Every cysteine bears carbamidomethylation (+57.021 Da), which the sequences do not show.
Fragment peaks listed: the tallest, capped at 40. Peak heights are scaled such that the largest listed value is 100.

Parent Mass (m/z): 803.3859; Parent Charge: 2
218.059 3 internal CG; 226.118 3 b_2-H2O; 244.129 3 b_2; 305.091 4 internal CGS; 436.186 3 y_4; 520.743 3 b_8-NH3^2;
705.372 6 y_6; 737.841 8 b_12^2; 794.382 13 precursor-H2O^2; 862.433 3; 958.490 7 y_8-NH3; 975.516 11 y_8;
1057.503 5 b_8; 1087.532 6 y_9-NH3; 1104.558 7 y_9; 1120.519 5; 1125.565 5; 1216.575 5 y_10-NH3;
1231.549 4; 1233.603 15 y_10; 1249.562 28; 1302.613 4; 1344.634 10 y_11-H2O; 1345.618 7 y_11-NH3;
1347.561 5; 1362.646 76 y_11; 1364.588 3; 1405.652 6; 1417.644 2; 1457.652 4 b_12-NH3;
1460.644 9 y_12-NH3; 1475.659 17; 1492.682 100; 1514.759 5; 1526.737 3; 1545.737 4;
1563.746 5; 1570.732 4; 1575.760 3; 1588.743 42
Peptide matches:
1. KDEEENRRICGSL: 0.99
Calculated monoisotopic mass: 1604.7577 Da
Precursor mass error: -0.3 ppm
Explained intensity: 46%
Bonds covered: 8 of 12
Protein match: Synaptonemal complex protein 4 (syp-4, Q9N5K3)
Neutral mass: 1604.757 Da

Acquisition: The specimen is from Caenorhabditis elegans. Meiotic nuclei isolated from young adults; anti-HA immunoprecipitation of SYP-4::HA, SDS-PAGE, in-gel trypsin or chymotrypsin digestion; nanoLC C18 (HSS T3) coupled to Orbitrap Fusion Lumos, positive mode, data-dependent MS/MS; Mascot search with phospho (STY). Conditions of this sample: strain: syp-4::ha(ie29); gfp::cosa-1(meIs8); genotype: HA-tagged SYP-4, GFP-tagged COSA-1; material: meiotic nuclei from germline; time: young adult (48 hours after L1); medium: peptone-enriched nematode growth medium with E. coli OP50; treatment: bait: anti-HA antibody (SYP-4::HA); extract: anti-HA immunoprecipitation, in-gel digestion. The protease used was chymotrypsin.